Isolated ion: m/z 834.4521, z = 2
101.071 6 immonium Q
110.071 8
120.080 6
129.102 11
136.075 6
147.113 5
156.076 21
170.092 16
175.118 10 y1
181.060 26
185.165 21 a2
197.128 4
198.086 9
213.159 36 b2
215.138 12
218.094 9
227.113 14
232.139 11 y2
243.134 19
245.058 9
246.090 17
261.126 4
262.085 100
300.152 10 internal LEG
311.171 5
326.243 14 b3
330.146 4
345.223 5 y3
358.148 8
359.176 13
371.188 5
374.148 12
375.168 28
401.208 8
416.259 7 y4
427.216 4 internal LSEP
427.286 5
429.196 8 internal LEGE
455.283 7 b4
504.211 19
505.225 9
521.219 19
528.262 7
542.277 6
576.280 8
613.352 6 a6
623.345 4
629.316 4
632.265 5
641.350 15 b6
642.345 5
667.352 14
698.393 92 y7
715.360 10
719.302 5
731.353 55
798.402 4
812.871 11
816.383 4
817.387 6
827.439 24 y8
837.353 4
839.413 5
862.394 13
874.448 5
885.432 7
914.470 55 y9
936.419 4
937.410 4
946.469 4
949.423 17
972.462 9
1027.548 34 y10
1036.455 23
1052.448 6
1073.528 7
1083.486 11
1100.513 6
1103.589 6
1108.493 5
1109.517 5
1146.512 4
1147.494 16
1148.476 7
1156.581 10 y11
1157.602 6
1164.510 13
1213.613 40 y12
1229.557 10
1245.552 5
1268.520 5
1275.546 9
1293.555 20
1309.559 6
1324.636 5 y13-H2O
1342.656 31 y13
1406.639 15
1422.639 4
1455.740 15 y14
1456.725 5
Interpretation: LVLEGELSEPGQALGR
Estimated probability: 99%
Close rivals: none found
Elemental formula: C72H122N20O25
Monoisotopic mass: 1666.8890 Da
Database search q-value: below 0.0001
Order not fixed by the main ion series: L1-V2, P10-Q12
Further peaks fit a co-eluting peptide: NM[Oxidation]IEQSSMPIFM[Oxidation]AH (2+), giving 156.076 y1, 227.113 y2, 262.085 b2, 374.148 y3, 375.168 b3, 504.211 b4, 521.219 y4, 632.265 b5, 719.302 b6, 731.353 y6, 862.394 y7, 949.423 y8, 1036.455 y9, 1164.510 y10, 1293.555 y11, 1406.639 y12

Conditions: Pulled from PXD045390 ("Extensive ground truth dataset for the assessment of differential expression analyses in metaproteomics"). Proteolysis: trypsin. The spectra come from Orbitrap Exploris 480, and fragmentation was by HCD.